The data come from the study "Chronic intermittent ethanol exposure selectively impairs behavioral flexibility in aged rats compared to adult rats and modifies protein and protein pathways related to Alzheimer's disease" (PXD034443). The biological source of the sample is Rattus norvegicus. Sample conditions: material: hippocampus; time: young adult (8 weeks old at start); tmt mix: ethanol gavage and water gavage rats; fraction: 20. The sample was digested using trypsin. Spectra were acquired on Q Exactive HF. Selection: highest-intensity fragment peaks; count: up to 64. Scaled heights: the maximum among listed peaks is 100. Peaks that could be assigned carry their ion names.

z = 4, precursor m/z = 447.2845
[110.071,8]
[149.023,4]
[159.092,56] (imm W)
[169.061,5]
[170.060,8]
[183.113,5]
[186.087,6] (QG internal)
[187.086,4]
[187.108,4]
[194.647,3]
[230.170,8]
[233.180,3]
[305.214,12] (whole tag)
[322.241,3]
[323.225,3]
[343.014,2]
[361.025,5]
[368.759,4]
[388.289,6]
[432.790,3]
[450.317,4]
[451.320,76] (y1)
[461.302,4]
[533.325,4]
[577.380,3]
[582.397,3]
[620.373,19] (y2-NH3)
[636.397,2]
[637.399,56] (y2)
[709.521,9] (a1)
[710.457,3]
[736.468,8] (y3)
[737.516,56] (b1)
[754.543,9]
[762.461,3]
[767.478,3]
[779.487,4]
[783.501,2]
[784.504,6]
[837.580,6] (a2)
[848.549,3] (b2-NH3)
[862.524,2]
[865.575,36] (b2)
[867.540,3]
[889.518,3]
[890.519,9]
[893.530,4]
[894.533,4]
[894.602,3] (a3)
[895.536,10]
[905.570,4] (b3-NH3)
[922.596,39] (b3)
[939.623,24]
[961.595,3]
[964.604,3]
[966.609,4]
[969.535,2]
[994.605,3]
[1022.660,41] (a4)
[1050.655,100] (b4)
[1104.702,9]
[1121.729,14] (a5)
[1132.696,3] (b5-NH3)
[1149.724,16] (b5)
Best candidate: [+304.2071]-K[+304.2071]QGQVWK[+304.2071]
Assignment confidence: 99%
Modifications: a TMTpro tag on the N-terminus, a TMTpro tag on K1 and a TMTpro tag on K7 | Formula: C64[13C]21H139N15[15N]6O19 | Theoretical neutral mass: 1785.1083 Da | Intensity explained: 73% | Bonds covered: 6 of 6 | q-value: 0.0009 | Species: Rattus norvegicus | Stretches of unproven order: none